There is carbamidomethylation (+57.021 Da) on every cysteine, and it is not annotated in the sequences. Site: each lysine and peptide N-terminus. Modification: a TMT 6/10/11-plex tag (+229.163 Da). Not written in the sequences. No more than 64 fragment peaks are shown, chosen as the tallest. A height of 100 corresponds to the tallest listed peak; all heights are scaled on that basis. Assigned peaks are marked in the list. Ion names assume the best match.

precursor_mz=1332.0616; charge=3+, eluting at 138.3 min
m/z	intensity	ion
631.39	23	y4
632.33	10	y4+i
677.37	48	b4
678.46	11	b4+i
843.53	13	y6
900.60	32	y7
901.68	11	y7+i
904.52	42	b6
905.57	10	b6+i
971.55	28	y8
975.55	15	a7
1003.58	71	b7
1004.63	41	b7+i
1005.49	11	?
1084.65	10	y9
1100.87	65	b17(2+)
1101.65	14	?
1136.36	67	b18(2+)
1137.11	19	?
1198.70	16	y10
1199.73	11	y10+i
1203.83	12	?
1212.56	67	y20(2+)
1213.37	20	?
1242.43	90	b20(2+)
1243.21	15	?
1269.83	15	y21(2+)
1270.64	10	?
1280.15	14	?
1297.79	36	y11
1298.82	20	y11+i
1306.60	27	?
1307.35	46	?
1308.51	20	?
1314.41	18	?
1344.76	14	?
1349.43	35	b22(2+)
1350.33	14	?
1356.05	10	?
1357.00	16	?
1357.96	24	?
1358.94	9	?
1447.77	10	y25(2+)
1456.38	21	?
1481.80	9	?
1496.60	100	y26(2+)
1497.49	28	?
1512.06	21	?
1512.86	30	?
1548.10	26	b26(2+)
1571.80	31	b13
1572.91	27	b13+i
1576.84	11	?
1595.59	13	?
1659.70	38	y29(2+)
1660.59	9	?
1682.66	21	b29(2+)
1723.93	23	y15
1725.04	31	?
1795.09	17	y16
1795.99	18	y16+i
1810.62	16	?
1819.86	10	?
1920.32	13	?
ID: QGFDLNVPGGEIDASLKAPDVDVNIAGPDAALK (prob. 0.99)
Chemical formula: C169[13C]12H292N41[15N]3O56; Calculated mass: 3993.1667 Da; Mass error: -0.9 ppm; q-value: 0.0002; Organism: Homo sapiens; Precursor neutral mass: 3993.163 Da; Residues whose order the peaks leave open: Q1-D4, L5-N6, G9-I12, A14-K17, P19-D20, V21-D22, P28-D29, A30-K33

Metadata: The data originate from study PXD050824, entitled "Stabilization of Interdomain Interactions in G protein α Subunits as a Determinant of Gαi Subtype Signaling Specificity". The sample originates from Homo sapiens. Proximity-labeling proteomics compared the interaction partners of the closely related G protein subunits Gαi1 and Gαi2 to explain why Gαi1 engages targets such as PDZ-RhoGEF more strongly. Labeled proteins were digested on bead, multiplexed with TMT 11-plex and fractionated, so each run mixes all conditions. The sample was digested using trypsin. Acquisition: CID on Orbitrap Fusion. Fragments were measured at unit resolution, so match them within 0.5 m/z.